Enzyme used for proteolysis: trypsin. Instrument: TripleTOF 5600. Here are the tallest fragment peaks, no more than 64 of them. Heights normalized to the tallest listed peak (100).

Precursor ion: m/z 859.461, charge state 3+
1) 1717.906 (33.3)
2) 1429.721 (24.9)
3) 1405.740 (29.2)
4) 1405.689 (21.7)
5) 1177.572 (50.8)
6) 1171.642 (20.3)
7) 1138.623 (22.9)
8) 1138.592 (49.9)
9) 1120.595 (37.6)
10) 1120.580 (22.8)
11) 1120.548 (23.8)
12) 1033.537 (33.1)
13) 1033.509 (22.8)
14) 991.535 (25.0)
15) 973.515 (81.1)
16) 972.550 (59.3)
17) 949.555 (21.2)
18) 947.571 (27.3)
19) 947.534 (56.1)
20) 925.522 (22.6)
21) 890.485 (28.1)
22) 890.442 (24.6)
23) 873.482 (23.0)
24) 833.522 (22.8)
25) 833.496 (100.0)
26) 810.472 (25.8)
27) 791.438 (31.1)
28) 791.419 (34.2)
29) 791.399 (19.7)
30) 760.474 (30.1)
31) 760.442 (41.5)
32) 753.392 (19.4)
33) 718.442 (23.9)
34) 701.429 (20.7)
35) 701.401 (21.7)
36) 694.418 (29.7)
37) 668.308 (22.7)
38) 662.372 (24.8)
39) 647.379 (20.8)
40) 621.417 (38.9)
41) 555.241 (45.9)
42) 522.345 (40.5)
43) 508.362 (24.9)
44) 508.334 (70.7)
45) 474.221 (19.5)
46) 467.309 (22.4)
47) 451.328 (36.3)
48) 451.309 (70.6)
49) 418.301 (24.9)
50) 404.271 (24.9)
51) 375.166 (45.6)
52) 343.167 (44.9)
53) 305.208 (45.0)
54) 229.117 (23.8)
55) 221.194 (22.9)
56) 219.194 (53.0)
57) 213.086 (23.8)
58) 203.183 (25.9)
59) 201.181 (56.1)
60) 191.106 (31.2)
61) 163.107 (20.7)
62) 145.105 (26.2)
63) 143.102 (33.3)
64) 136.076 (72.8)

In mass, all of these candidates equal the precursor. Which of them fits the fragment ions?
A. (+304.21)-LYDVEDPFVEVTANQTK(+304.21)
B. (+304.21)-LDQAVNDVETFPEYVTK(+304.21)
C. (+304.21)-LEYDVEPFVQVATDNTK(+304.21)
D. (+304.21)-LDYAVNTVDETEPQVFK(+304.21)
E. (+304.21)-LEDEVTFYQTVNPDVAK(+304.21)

The answer is E, (+304.21)-LEDEVTFYQTVNPDVAK(+304.21). b and y ion matches: 3 for A, 2 for B, 2 for C, 2 for D and 12 for E.

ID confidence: 99%
Explained peaks:
136.076  Imm-Y
418.301  b_1+
451.309  y_1+
522.345  y_2+
621.417  y_3+
662.372  b_3+
718.442  y_4-H2O+
791.399  b_4+
833.496  y_5+
890.485  b_5+
947.534  y_6+
973.515  b_6-H2O+
991.535  b_6+
1120.580  b_7-H2O+
1138.592  b_7+
1429.721  b_9+